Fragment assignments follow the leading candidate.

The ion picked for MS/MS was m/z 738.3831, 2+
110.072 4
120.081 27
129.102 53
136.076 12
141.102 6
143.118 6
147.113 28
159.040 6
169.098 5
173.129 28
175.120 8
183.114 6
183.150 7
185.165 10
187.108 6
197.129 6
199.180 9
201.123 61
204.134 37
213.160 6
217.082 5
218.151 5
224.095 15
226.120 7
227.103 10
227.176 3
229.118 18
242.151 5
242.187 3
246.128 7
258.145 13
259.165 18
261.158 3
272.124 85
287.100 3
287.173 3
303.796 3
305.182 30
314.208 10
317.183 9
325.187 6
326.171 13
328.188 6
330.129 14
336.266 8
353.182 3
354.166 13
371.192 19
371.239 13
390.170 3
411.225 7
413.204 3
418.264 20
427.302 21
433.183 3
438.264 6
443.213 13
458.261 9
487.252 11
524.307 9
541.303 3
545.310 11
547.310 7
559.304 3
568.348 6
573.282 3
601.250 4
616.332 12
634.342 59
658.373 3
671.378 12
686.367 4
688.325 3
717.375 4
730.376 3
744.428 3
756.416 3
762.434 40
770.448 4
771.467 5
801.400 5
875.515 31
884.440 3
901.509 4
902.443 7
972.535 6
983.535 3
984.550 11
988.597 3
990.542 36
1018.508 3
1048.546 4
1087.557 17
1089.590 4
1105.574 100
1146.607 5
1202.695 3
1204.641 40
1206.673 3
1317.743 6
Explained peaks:
147.11,y1 +K
204.13,y2 +G
305.18,y3 +T
418.26,y4 +L
547.31,y5 +E
634.34,y6 +S
762.43,y7 +K
875.52,y8 +L
438.26,y8++
990.54,y9 +D
1105.57,y10 +D
1204.64,y11 +V
159.04,b1 +(carb)-D
272.12,b2 +L
371.19,b3 +V
601.25,b5 +DD
129.10,y1-H2O
187.11,y2-NH3
287.17,y3-H2O
616.33,y6-H2O
744.43,y7-H2O
972.54,y9-H2O
1087.56,y10-H2O
353.18,b3-H2O
413.20,b7-NH3++
185.17,internal-LV-CO
201.12,internal-DL-CO
213.16,internal-LV
217.08,internal-SE
229.12,internal-DL
242.19,internal-LK
328.19,internal-LVD
330.13,internal-VDD
443.21,internal-LVDD
458.26,internal-LKSE
Potential peptides: {"(carb)-DLVDDLKSELTGK": "90%"}
Modifications: carbamylation on the N-terminus | Formula: C62H106N16O25 | Calculated mass: 1474.7515 Da | Share of listed intensity explained: 62% | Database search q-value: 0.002 | From protein: Annexin A5 (Anxa5, P48036) | Species: Mus musculus | Measured neutral mass: 1474.752 Da

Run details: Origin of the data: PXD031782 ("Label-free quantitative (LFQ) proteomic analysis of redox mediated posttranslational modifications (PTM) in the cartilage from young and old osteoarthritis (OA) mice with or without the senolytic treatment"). Source species: Mus musculus. Enzymatic digestion was performed using trypsin. Recorded on Q Exactive HF.